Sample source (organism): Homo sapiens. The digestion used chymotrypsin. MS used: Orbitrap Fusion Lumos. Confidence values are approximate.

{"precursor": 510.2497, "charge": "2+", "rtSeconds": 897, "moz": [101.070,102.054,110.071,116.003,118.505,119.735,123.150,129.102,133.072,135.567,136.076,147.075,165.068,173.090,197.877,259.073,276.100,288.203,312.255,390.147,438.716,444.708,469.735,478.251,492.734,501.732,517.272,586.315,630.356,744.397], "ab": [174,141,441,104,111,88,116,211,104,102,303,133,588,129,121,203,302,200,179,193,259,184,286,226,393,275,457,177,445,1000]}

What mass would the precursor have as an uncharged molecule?
1018.485 Da. Working: subtract the proton mass 1.00728 from the m/z, then multiply by 2.

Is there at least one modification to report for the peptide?
Yes: oxidation on M1.

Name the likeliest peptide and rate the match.
1. M[+15.9949]QNLNDRL | very strong

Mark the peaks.
mz,ion
101.070,imm Q
259.073,b(2)-NH3+
276.100,b(2)+
288.203,y(2)+
390.147,b(3)+
478.251,parent-CH4SO++
501.732,parent-NH3++
517.272,y(4)+
630.356,y(5)+
744.397,y(6)+